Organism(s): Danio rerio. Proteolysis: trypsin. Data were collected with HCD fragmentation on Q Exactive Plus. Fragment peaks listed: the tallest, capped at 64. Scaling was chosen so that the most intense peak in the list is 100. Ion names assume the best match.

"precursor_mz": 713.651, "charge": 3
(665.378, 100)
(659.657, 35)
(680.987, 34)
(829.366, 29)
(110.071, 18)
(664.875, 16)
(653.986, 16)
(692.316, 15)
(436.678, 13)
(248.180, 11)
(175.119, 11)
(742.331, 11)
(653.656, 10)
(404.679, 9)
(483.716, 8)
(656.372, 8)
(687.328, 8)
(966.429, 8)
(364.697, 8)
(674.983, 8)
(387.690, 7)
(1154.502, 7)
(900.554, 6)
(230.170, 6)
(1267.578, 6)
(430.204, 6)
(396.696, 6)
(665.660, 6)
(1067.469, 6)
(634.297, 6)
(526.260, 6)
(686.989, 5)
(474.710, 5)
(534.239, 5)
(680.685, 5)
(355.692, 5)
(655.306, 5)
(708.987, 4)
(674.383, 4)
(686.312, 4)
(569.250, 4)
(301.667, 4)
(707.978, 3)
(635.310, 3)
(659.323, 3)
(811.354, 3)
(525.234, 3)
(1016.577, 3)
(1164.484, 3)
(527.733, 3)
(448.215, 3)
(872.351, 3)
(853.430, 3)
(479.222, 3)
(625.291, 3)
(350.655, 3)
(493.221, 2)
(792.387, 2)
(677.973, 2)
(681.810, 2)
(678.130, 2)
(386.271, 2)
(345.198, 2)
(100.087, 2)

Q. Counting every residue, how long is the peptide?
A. It has 16 residues.

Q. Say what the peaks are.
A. 175.119 -> y1, 526.260 -> y4, 655.306 -> y5, 742.331 -> y6, 829.366 -> y7, 966.429 -> y8, 483.716 -> y8^2+, 1067.469 -> y9, 534.239 -> y9^2+, 1154.502 -> y10, 1267.578 -> y11, 634.297 -> y11^2+, 386.271 -> b1, 350.655 -> b3^2+, 872.351 -> b5, 436.678 -> b5^2+, 493.221 -> b6^2+, 811.354 -> y7-18, 474.710 -> y8-18^2+, 525.234 -> y9-18^2+, 625.291 -> y11-18^2+, 301.667 -> b3-98^2+, 387.690 -> b5-98^2+, 527.733 -> b7-18^2+, 680.987 -> p-98^3+, 692.316 -> p-64^3+, 707.978 -> p-17^3+, 110.071 -> immonium H, 230.170 -> intact tag

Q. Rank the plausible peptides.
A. (tmt)-RM(ox)S(ph)GDISTHSSETSYR
Estimated confidence: near certain, 99%
Runners-up: nothing close

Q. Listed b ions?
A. b1, b3, b5 and b6.

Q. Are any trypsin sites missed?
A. Yes; the enzyme missed 1, after R1.

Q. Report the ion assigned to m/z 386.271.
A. m/z 386.271 is identified as b1, representing the first residue (R), charge 1+.